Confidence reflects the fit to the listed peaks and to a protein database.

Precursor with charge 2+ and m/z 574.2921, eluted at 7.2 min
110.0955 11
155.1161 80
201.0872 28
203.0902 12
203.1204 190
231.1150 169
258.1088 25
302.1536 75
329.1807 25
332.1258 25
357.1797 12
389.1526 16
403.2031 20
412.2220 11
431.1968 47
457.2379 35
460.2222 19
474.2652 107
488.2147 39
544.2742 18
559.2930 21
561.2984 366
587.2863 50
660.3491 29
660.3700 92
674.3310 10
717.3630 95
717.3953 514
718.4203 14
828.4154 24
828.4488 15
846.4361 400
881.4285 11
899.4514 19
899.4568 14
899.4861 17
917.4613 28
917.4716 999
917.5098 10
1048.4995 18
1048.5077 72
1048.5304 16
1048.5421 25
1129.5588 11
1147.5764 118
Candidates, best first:
- VMAEGVSPTTR (prob. 0.99)
Theoretical neutral mass: 1146.5703 Da; Precursor error: -0.6 ppm; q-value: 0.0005; Neutral mass: 1146.570 Da
Peak labels: 474.2652 is y4, 561.2984 is y5, 660.3700 is y6, 717.3953 is y7, 846.4361 is y8, 917.4716 is y9, 1048.5077 is y10, 231.1150 is b2, 302.1536 is b3, 431.1968 is b4, 488.2147 is b5, 587.2863 is b6, 674.3310 is b7, 457.2379 is y4-NH3, 544.2742 is y5-NH3, 828.4154 is y8-H2O, 899.4568 is y9-H2O, 203.1204 is a2, 403.2031 is a4, 460.2222 is a5, 559.2930 is a6, 1147.5764 is p, 201.0872 is int AE, 258.1088 is int AEG, 332.1258 is int MAE, 357.1797 is int AEGV, 389.1526 is int MAEG

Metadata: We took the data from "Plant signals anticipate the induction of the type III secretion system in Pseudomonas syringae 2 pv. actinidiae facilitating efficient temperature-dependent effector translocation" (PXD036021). organism=Pseudomonas syringae. Experimental condition: material: culture supernatant (secretome); medium: hrp-inducing minimal medium (HIM). Enzyme used for proteolysis: trypsin. The instrument used was TripleTOF 5600.